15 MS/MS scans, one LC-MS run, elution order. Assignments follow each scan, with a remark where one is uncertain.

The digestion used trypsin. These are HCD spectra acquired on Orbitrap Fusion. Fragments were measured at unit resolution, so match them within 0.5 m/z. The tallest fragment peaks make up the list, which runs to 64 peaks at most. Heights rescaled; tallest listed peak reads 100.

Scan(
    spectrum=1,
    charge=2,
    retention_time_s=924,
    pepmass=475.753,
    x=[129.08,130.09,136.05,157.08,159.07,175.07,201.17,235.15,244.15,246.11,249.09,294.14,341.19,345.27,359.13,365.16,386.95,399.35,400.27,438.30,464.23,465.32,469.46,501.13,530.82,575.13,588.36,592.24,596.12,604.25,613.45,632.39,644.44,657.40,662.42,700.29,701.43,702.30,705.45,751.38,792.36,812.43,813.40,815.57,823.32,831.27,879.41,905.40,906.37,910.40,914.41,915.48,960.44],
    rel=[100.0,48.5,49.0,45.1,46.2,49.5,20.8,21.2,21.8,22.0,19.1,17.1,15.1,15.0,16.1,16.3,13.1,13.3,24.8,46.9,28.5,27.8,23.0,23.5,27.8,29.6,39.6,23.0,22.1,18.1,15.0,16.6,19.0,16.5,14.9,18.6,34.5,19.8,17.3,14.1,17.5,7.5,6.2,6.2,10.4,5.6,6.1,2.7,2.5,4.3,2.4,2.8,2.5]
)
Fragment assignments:
  129.08 y1-H2O+
  159.07 b2+
  246.11 b3+
  294.14 y2+
  341.19 b4-H2O+
  359.13 b4+
  464.23 y4+
  592.24 y5+
  657.40 b7+
  705.45 y6+
  792.36 y7+
  879.41 y8+
Peptide: ASSIQGIM[Oxidation]K (0.99)
Monoisotopic mass: 949.4903 Da | Cleavages seen: 6 of 8 | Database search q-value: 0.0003 | Residues whose order the peaks leave open: G6-I7, M8-K9

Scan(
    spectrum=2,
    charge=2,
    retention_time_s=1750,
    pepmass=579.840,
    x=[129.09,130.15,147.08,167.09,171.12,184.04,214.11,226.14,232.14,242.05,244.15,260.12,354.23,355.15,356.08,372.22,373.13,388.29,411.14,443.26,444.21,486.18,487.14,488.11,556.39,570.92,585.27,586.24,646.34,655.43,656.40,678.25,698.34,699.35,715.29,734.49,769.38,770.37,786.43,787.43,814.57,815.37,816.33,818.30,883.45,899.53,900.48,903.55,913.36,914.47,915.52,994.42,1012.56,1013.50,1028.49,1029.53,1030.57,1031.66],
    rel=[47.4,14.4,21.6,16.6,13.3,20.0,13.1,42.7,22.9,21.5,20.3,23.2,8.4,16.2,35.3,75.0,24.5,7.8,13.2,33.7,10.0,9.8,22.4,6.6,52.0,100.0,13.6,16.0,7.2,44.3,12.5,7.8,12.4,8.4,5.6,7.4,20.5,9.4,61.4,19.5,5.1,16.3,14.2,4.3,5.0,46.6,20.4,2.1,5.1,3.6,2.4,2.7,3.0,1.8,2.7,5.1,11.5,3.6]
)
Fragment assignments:
  129.09 y1-H2O+
  147.08 y1+
  232.14 a2+
  242.05 b2-H2O+
  260.12 b2+
  354.23 y3-H2O+
  355.15 b3-H2O+ or y3-NH3+
  356.08 b3-NH3+
  372.22 y3+
  373.13 b3+
  443.26 y4+
  444.21 y4+ isotope
  486.18 b4-H2O+
  487.14 b4-NH3+
  488.11 b4-NH3+ isotope
  556.39 y5+
  570.92 precursor-H2O++
  585.27 b5-H2O+
  586.24 b5-NH3+
  655.43 y6+
  656.40 y6+ isotope
  698.34 b6-H2O+
  769.38 b7-H2O+ or y7-NH3+
  786.43 y7+
  787.43 b7+
  899.53 y8+
  900.48 y8+ isotope
  994.42 b9-H2O+
  1012.56 b9+
  1030.57 y9+
  1031.66 y9+ isotope
Peptide: QMIMVLAPKK (0.98)
Monoisotopic mass: 1157.6665 Da | Cleavages seen: 8 of 9 | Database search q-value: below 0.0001 | Residues whose order the peaks leave open: P8-K9

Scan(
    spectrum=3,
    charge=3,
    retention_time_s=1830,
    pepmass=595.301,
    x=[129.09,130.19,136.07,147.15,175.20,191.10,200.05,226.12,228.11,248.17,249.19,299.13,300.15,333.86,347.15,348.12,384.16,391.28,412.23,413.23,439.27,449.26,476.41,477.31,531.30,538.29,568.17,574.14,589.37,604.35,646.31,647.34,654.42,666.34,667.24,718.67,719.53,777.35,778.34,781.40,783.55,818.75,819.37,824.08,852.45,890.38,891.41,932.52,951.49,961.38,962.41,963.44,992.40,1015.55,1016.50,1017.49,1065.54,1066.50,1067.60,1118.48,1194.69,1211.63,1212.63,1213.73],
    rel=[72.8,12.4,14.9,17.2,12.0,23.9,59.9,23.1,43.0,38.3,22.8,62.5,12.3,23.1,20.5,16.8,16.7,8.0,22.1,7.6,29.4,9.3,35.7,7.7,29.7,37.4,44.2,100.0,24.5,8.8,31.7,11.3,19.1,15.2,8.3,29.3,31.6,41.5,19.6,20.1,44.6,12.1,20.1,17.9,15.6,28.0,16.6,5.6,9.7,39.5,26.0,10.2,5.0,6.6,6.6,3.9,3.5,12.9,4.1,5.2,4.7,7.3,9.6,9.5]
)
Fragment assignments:
  129.09 y1-H2O+
  147.15 y1+
  191.10 a2+
  654.42 b11++
  783.55 y13++
  819.37 b14++
  1066.50 y9+
  1067.60 y9+ isotope
  1194.69 y10+
Peptide: MSELEKLEEAFSRSK (0.70); M[Oxidation]ASELLDVQDKVYTR (0.10); another sequence or form (0.20)
Different peptides fit this precursor.

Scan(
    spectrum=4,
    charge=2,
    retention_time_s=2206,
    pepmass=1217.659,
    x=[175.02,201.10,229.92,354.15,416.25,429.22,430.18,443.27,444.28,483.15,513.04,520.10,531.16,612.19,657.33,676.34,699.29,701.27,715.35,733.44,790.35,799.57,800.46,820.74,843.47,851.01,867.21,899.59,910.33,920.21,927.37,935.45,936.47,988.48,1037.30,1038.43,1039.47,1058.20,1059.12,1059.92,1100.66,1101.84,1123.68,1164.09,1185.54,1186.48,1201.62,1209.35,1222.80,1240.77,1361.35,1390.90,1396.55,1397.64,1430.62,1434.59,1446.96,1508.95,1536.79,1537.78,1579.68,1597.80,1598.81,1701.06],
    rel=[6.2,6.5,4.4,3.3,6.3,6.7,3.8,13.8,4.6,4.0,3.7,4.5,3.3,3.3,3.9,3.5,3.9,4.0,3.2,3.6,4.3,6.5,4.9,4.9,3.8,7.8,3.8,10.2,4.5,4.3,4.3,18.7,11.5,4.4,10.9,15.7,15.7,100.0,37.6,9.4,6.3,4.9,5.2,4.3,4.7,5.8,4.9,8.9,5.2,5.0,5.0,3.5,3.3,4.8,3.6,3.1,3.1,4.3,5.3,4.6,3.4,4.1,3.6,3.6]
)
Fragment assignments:
  201.10 y2-NH3+
  229.92 b2+
  429.22 b4+
  699.29 b7+
  1037.30 y9+
  1123.68 b11-NH3+
  1390.90 y12-NH3+
  1397.64 b13+
Peptide: TQQAAQANITLQEQIEAIHKAK (0.90)
Monoisotopic mass: 2433.2976 Da | Cleavages seen: 4 of 21 | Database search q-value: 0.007 | Residues whose order the peaks leave open: T1-Q2, Q3-A4, A5-A7, N8-E13, Q14-K22

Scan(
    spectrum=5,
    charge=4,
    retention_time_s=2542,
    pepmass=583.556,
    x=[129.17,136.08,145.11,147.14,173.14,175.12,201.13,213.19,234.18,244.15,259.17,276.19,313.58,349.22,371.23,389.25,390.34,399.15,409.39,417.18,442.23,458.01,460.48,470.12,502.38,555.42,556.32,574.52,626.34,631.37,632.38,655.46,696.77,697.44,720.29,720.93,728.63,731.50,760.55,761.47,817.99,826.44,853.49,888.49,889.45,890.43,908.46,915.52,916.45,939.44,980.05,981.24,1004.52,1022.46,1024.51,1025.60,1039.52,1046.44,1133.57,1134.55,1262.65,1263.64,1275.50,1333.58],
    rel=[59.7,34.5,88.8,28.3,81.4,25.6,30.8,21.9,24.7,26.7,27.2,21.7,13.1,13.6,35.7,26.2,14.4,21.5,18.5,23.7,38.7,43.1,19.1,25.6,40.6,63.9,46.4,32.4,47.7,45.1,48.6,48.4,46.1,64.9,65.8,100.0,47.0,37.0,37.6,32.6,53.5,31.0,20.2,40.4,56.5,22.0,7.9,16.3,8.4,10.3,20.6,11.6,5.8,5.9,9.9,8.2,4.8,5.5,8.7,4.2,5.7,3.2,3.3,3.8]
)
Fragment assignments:
  129.17 y1-H2O+
  145.11 a2+
  147.14 y1+
  173.14 b2+
  234.18 y2+
  244.15 b3+
  349.22 y7++
  371.23 y3+
  442.23 y4+
  502.38 b5+
  555.42 y5+
  626.34 y6+
  696.77 b13++ or y19+++
  697.44 y7+
  817.99 b15++
  826.44 y8+
  853.49 b16++
  915.52 y17++
  939.44 y9+
  980.05 y18++
  1275.50 b12-H2O+
Peptide: TAAEESGKFRTDVLEAALAHSK (0.99)
Monoisotopic mass: 2330.1866 Da | Cleavages seen: 13 of 21 | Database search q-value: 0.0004 | Residues whose order the peaks leave open: T1-A2, S6-V13

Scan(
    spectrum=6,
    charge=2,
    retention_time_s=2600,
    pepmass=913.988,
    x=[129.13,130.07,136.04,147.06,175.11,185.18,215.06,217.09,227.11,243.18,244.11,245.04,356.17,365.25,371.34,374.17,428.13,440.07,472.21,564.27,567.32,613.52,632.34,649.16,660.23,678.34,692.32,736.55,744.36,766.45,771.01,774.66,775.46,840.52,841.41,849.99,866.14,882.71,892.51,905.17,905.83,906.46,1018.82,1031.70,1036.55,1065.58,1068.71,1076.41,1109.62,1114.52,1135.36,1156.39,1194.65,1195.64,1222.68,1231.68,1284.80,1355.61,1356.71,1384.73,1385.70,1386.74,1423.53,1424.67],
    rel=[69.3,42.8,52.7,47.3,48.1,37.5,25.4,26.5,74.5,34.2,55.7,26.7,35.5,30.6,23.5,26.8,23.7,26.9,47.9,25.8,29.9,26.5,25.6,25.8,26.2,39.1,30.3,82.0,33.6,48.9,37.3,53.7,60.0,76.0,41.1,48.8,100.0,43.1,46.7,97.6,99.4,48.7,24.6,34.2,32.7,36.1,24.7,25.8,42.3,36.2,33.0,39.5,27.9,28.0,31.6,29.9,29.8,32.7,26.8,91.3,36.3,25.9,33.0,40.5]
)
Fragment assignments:
  227.11 b2-NH3+
  244.11 b2+
  472.21 b4+
  564.27 y4+
  632.34 b11++
  678.34 y11++
  692.32 y5+
  905.17 precursor-H2O++
  1114.52 y8+
  1195.64 y9-H2O+
  1284.80 y10+
  1355.61 y11+
  1356.71 y11+ isotope
Peptide: SRVEAAVWVHQERIF (0.95)
Monoisotopic mass: 1825.9588 Da | Cleavages seen: 6 of 14 | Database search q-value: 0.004 | Residues whose order the peaks leave open: S1-R2, V3-E4, A6-V7, W8-H10, E12-F15

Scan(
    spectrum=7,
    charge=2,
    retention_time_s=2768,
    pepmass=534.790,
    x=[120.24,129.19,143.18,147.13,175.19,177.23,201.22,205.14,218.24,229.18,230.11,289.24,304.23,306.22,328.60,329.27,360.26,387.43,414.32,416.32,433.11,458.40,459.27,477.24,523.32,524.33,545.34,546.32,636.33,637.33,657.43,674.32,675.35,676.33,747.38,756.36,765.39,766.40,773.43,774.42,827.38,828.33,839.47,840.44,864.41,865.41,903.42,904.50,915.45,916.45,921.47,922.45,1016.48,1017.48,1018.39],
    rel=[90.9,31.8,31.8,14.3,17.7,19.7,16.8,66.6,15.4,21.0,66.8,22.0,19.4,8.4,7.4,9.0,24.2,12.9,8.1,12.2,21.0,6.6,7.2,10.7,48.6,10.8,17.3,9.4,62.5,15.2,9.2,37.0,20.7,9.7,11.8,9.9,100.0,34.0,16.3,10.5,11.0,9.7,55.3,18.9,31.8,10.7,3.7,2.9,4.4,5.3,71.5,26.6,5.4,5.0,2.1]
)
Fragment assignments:
  129.19 y1-H2O+
  147.13 y1+
  177.23 a2+
  205.14 b2+
  218.24 y2+
  289.24 y3+
  304.23 b3+
  360.26 y4+
  433.11 b4+
  523.32 y5+
  524.33 y5+ isotope
  636.33 y6+
  637.33 y6+ isotope
  747.38 y7-H2O+
  765.39 y7+
  766.40 y7+ isotope
  864.41 y8+
  865.41 y8+ isotope
  903.42 y9-H2O+
  921.47 y9+
Peptide: FGVEIYAAAK (0.99)
Monoisotopic mass: 1067.5651 Da | Cleavages seen: 9 of 9 | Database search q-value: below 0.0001 | Residues whose order the peaks leave open: none

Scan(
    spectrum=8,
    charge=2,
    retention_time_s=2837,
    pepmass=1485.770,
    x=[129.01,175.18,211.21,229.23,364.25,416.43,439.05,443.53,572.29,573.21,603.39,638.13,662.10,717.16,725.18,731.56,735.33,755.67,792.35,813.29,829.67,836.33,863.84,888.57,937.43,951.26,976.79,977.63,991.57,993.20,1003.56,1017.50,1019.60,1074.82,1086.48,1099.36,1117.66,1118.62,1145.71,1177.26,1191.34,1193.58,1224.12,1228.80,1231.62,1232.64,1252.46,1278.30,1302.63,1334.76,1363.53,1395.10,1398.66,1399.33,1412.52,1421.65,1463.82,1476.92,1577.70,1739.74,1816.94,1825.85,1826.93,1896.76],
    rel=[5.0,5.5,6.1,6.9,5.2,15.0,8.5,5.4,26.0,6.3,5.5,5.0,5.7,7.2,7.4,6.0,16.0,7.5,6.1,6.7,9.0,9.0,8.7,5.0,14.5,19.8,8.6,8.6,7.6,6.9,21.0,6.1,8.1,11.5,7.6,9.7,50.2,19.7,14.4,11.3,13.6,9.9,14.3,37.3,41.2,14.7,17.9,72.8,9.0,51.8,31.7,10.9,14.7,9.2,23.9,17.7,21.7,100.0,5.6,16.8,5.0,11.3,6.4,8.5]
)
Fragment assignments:
  129.01 y1-H2O+
  229.23 y2-NH3+
  416.43 y4+
  572.29 y6+
  573.21 y6+ isotope
  735.33 y7+
  836.33 y8+
  888.57 b8+
  937.43 y9+
  1003.56 b9+
  1017.50 b18++
  1074.82 y10+
  1145.71 y11+
  1228.80 b22++
  1231.62 b11+
  1232.64 b11+ isotope
  1278.30 b23++
  1334.76 b24++
  1363.53 b25++
  1476.92 precursor-H2O++
  1739.74 y16+
  1825.85 b16+
  1826.93 b16+ isotope
  1896.76 b17+
Peptide: VPLHTLRADIDYNTSEAHTTYGVIGVK (0.99)
Monoisotopic mass: 2969.5247 Da | Cleavages seen: 13 of 26 | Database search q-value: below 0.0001 | Residues whose order the peaks leave open: V1-A8, I10-D11, Y12-E16, V26-K27

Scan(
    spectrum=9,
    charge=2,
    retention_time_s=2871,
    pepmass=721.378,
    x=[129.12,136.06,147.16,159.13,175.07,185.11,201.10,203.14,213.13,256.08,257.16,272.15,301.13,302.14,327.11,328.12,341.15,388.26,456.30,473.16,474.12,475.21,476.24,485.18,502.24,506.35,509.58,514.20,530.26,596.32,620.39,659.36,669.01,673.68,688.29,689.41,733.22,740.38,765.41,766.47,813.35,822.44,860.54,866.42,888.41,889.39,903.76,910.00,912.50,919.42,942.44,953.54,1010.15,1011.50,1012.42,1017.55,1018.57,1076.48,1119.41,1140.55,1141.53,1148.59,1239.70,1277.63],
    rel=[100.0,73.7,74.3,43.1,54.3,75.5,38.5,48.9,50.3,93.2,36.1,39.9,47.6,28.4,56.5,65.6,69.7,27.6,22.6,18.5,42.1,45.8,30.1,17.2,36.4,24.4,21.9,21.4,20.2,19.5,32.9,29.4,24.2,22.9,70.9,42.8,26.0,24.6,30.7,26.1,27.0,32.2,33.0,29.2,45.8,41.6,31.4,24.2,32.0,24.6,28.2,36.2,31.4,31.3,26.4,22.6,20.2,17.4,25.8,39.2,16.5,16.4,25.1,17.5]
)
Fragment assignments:
  129.12 y1-H2O+
  136.06 imm Y
  147.16 y1+
  175.07 a2+
  185.11 b2-H2O+
  203.14 b2+
  506.35 y4-NH3+ or y8++
  530.26 b5+
  620.39 y10++
  659.36 b6-H2O+
  765.41 y6+
  912.50 y7+
  919.42 b8+
  1011.50 y8+
  1140.55 y9+
  1141.53 y9+ isotope
  1239.70 y10+
  1277.63 b11-H2O+
Peptide: AMVEVFLERGYK (0.99)
Monoisotopic mass: 1440.7435 Da | Cleavages seen: 7 of 11 | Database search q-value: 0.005 | Residues whose order the peaks leave open: A1-M2, L7-E8, R9-Y11

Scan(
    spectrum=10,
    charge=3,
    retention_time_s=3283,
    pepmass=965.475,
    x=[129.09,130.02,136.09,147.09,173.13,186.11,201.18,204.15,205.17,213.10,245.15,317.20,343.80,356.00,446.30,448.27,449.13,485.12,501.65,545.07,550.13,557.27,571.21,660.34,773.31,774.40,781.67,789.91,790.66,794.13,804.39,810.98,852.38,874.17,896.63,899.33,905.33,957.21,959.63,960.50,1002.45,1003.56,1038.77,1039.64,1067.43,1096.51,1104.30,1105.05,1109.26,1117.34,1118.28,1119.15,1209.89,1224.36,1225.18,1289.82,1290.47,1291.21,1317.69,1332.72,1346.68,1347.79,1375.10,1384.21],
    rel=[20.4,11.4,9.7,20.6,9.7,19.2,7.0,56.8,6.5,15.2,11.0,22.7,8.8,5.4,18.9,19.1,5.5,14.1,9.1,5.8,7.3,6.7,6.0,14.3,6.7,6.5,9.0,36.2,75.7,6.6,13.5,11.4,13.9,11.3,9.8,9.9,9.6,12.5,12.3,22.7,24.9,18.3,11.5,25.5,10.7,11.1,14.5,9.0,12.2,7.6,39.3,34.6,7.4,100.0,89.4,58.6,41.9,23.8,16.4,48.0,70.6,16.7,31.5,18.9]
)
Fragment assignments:
  129.09 y1-H2O+
  147.09 y1+
  173.13 a2+
  186.11 y2-H2O+
  201.18 b2+
  204.15 y2+
  317.20 y3+
  448.27 y4+
  449.13 y4+ isotope
  660.34 y6+
  959.63 precursor-H2O+++
  960.50 y17++
  1002.45 y18-NH3++ or y18-H2O++
  1067.43 b19++
  1109.26 b20-H2O++ or y20-NH3++
  1118.28 b20++
  1224.36 b22++
  1289.82 b23++
  1332.72 b12+
  1375.10 b25++
Peptide: SIMELSGRTENNRVVNFEGTPDMIGK (0.98)
Monoisotopic mass: 2893.4062 Da | Cleavages seen: 9 of 25 | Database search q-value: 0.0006 | Residues whose order the peaks leave open: S1-I2, M3-T9, E10-N12, R13-G19, P21-D22

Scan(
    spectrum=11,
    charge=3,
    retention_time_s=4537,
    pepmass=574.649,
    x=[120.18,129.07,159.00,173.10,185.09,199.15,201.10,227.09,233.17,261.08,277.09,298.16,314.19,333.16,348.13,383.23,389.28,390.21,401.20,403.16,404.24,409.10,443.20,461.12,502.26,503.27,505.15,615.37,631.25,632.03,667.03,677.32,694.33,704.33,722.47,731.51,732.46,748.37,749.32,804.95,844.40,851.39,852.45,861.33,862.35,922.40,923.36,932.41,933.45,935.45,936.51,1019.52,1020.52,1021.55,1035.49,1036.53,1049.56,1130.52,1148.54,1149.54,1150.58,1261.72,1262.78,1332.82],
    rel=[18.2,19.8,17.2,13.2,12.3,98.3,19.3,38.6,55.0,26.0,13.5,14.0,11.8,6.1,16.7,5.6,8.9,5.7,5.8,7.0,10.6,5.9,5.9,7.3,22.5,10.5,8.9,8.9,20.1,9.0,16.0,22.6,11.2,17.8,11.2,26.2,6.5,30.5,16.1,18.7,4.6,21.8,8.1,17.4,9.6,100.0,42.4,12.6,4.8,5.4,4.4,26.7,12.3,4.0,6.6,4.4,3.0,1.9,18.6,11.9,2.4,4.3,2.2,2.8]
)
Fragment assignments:
  120.18 imm F
  227.09 y3++
  233.17 a2+
  261.08 b2+
  389.28 b3+
  401.20 b7++
  615.37 b5+
  704.33 y5-H2O+
  722.47 y5+
  731.51 y12++
  804.95 y13++
  851.39 y6+
  852.45 y6+ isotope
  922.40 y7+
  923.36 y7+ isotope
Peptide: LFKPEGKAELRDYR (0.98)
Monoisotopic mass: 1720.9261 Da | Cleavages seen: 8 of 13 | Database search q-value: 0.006 | Residues whose order the peaks leave open: P4-E5, G6-K7, L10-R11, D12-R14

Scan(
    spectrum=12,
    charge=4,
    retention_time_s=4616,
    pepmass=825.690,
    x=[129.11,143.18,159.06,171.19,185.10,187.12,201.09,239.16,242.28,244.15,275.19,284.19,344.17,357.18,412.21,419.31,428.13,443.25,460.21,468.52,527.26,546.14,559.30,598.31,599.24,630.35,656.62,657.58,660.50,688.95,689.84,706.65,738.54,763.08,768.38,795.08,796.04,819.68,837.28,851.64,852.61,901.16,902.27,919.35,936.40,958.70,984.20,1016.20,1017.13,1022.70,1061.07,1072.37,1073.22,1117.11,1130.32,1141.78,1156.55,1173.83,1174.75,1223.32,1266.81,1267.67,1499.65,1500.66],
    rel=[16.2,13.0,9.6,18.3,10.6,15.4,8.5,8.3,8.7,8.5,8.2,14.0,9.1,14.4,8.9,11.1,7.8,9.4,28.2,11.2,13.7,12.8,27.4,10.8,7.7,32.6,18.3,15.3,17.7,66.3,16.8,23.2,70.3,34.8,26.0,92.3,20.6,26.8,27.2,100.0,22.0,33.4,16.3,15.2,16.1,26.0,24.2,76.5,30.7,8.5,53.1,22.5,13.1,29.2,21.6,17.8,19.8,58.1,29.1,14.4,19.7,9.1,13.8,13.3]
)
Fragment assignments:
  129.11 y1-H2O+
  143.18 a2+
  171.19 b2+
  275.19 y2+
  284.19 b3+
  412.21 b4+
  428.13 b9++
  527.26 b5+
  598.31 b6+
  660.50 y11++
  688.95 y12++
  738.54 y13++
  768.38 b8+
  795.08 y14++
  851.64 y15++
  901.16 y16++
  958.70 y17++
  1016.20 y18++
  1130.32 y20++
  1156.55 b12+
  1173.83 y21++
  1223.32 y22++
  1266.81 y23++
  1499.65 b15+
  1500.66 b15+ isotope
Peptide: VALQDAGLSVSDIDDVILVGGQTRMPM[Oxidation]VQKK (0.65); VALQDAGLSVSDIDDVILVGGQTRM[Oxidation]PMVQKK (0.35)
Localization is not certain.

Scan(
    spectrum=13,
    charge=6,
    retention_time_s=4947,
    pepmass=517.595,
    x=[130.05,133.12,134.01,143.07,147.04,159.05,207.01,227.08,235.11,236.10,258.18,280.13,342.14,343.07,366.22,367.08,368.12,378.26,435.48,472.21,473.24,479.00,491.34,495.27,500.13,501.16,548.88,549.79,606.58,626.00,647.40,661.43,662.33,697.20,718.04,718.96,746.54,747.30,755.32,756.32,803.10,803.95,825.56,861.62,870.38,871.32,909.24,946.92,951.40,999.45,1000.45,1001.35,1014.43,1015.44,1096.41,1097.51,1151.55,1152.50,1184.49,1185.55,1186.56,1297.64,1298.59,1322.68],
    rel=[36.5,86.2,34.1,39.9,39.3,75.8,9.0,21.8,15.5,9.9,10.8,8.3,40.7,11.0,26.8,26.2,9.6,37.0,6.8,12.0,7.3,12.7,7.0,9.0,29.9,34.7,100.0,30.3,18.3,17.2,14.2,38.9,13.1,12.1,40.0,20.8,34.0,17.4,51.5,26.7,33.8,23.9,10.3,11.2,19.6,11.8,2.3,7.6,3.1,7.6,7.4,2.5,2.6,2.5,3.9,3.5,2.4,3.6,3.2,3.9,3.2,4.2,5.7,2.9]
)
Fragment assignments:
  130.05 y1-NH3+
  143.07 a2+
  147.04 y1+
  159.05 imm W
  378.26 y6++
  495.27 y4+
  500.13 y8++
  548.88 y9++
  606.58 y10++
  718.04 b12++
  755.32 y6+
  756.32 y6+ isotope
  803.10 b14++
  870.38 y7+
  871.32 y7+ isotope
  999.45 y8+
  1096.41 y9+
  1297.64 b11+
Peptide: IGLAEEIRHMFHVAWVDPEDPYKGYK (0.90)
Monoisotopic mass: 3099.5277 Da | Cleavages seen: 10 of 25 | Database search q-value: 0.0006 | Residues whose order the peaks leave open: I1-F11, V13-A14, W15-V16, P21-Y22, K23-Y25

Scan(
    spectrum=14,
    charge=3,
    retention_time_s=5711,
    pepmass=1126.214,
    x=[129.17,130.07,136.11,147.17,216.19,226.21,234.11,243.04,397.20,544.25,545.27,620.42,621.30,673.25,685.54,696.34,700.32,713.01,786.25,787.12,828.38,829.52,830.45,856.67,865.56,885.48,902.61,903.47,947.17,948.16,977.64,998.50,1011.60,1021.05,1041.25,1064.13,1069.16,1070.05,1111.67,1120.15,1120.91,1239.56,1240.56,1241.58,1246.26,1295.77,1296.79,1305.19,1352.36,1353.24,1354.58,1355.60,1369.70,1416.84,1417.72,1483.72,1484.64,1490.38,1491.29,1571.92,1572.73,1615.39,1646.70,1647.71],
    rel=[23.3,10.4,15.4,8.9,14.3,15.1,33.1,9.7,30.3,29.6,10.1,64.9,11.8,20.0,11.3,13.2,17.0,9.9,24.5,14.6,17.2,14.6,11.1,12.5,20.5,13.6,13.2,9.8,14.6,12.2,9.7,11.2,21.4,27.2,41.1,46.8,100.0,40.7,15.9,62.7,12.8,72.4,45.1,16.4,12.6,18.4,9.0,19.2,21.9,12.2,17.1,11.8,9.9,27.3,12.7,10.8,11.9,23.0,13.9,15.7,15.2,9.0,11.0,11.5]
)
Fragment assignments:
  129.17 y1-H2O+
  136.11 imm Y
  147.17 y1+
  620.42 y11++
  700.32 b13++
  1069.16 b19++
  1120.15 precursor-H2O+++
  1239.56 y11+
  1240.56 y11+ isotope
  1354.58 y12+
  1355.60 y12+ isotope
  1483.72 y13+
  1484.64 y13+ isotope
  1646.70 y14+
  1647.71 y14+ isotope
Peptide: EKGEGIEDEQGVKSEDYEDSLQKPLDPTIK (0.90)
Monoisotopic mass: 3375.6206 Da | Cleavages seen: 6 of 29 | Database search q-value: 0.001 | Residues whose order the peaks leave open: E1-K13, S14-D16, S20-I29

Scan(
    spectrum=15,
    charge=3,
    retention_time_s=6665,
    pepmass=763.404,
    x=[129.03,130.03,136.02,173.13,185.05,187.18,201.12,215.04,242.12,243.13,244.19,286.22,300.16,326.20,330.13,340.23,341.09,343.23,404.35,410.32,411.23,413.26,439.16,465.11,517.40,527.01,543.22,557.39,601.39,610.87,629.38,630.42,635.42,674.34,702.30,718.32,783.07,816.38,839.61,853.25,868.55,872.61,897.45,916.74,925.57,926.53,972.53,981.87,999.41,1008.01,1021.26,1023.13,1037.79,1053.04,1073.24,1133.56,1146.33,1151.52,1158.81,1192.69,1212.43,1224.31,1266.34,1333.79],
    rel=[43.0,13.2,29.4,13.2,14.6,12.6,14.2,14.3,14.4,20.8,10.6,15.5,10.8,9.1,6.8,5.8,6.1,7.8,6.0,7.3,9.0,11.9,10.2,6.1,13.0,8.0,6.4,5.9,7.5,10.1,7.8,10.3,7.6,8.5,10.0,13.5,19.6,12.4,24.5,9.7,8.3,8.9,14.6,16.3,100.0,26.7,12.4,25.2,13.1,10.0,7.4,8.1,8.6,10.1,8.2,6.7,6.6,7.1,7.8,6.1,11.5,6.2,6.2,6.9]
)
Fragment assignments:
  129.03 y1-H2O+
  326.20 b3+
  404.35 y3+
  411.23 a4+
  439.16 b4+
  465.11 y8++
  517.40 y4+
  630.42 y5+
  674.34 y11++
  783.07 y13++
  816.38 y7+
  839.61 y14++
  897.45 y15++
  925.57 y16++
  981.87 y17++
  1212.43 b11+
Peptide: [Gln->pyro-Glu]-QDVLGDLMSRNFIDAIIKEK (0.99)
Monoisotopic mass: 2287.1882 Da | Cleavages seen: 12 of 19 | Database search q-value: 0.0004 | Residues whose order the peaks leave open: Q1-V3, M8-S9, R10-N11, D14-A15, K18-K20